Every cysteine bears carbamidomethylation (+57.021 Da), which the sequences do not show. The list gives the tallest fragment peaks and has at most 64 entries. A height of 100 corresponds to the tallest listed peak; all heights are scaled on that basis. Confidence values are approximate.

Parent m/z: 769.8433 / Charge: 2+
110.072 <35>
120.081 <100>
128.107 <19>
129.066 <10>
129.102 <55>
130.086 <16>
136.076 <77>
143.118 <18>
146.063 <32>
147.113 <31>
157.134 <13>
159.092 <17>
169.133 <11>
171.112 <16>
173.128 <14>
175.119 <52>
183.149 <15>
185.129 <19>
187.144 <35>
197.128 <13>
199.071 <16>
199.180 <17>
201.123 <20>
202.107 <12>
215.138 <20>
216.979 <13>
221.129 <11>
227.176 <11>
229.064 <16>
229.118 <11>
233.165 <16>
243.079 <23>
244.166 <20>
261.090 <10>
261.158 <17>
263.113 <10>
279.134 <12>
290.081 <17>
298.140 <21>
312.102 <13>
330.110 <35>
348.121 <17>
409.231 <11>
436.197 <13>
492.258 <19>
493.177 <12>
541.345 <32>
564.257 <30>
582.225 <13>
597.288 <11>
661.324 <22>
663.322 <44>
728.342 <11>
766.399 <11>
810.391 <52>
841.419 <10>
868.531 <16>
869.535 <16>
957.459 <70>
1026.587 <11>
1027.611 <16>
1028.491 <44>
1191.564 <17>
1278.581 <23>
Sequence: (+26)-M(ox)SSYAFFVQTCR, highly likely, 85%; something unlisted, less likely, 15%
Modified residues: an acetaldehyde adduct on the N-terminus and oxidation on M1; Calculated mass: 1537.6694 Da; Error: +1.7 ppm; Explained intensity: 45%; Bonds covered: 9 of 11; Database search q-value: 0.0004; Precursor neutral mass: 1537.672 Da; Order not shown by the fragments: M1-S2, T10-C11
Marked peaks: 120.081 immonium F, 136.076 immonium Y, 957.459 y7+, 810.391 y6+, 175.119 y1+, 663.322 y5+, 1028.491 y8+, 330.110 b3-H2O+, 146.063 a1+, 564.257 y4+, 1278.581 y10+, 243.079 b2-H2O+, 1191.564 y9+, 348.121 b3+, 582.225 b5+, 436.197 y3+, 493.177 b4-H2O+, 261.090 b2+

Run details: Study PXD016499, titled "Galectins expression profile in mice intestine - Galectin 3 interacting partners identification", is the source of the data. Sample origin: Mus musculus. Conditions of this sample: strain: C57BL/6; material: jejunum enterocytes. The protein sample was treated with trypsin for digestion. Ions fragmented via HCD.